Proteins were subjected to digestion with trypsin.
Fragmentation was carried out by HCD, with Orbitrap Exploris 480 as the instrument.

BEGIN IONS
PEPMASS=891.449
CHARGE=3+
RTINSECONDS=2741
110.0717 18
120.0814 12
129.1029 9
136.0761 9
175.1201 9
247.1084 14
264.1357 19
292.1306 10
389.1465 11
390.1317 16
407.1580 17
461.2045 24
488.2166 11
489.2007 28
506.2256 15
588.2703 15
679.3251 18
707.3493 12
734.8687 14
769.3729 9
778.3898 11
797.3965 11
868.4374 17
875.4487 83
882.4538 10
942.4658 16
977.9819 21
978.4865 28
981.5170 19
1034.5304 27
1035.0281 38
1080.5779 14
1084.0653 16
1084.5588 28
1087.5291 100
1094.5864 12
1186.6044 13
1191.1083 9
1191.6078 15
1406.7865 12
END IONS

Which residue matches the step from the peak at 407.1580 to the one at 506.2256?
The difference is 99.0676, which corresponds to valine (V), residue mass 99.0684.

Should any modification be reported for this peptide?
No, none.

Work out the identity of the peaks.
y1: 175.1201
y5: 679.3251
y6: 778.3898
y7: 875.4487
y9: 1087.5291
y10: 1186.6044
y16(2+): 942.4658
y17(2+): 977.9819
y18(2+): 1034.5304
y19(2+): 1084.0653
y21(2+): 1191.1083
b2: 292.1306
b3: 407.1580
b4: 506.2256
b3-18: 389.1465
b3-17: 390.1317
b4-18: 488.2166
b4-17: 489.2007
b5-17: 588.2703
b13-18(2+): 734.8687
a2: 264.1357
H immonium: 110.0717
F immonium: 120.0814
Y immonium: 136.0761
y17(2+) isotope: 978.4865
y18(2+) isotope: 1035.0281
y19(2+) isotope: 1084.5588
y21(2+) isotope: 1191.6078

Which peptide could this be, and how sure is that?
QYDVVIAGNIFEHVPDPVPFMER
Confidence in the match: near certain, 99%

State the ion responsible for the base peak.
Ion: y9. m/z: 1087.5291. Corresponds to the last 9 residues (PDPVPFMER), charge 1+.

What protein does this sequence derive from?
Conserved domain protein (DVU_3002, Q726V4, Nitratidesulfovibrio vulgaris), residues 227 to 249.

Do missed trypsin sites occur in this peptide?
None.